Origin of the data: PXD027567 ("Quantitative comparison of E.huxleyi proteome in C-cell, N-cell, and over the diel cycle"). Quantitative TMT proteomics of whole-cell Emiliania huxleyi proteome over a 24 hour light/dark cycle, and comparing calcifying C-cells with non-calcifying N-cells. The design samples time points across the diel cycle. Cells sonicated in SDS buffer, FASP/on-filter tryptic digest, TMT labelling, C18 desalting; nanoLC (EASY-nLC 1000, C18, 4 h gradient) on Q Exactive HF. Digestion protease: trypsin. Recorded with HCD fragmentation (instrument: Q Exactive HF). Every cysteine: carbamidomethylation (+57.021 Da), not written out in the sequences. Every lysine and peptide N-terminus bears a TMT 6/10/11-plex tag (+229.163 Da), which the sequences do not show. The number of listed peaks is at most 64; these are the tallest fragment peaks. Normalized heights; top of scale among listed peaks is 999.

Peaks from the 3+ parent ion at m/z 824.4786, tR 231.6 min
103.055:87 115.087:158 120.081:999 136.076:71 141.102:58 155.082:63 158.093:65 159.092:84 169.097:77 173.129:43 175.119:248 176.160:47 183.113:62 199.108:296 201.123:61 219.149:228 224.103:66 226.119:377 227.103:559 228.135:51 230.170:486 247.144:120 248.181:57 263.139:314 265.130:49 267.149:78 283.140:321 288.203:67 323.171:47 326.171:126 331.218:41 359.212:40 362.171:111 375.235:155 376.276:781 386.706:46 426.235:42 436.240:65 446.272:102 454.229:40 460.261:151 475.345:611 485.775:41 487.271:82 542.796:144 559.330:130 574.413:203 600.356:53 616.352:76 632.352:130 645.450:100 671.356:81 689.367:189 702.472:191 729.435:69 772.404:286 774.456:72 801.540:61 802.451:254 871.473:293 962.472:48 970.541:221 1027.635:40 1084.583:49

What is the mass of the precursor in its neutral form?
2470.414 Da, where the mass equals 3 times (m/z − 1.00728).

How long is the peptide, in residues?
The peptide is 19 residues long.

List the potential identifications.
- EQLGDVVFVDLPEVGAVVK (prob. 0.99)

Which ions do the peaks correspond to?
imm F 120.081, int(VGA) 228.135, tag ion 230.170, int(DLP) 326.171, a1 331.218, b1 359.212, int(FVD) 362.171, y1 376.276, int(PEVGA) 454.229, y2 475.345, b2 487.271, y3 574.413, b3 600.356, y4 645.450, y5 702.472, b5 772.404, y6 801.540, b6 871.473, b7 970.541, y8 1027.635

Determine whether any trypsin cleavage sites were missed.
None were missed.

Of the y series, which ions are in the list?
y1, y2, y3, y4, y5, y6 and y8.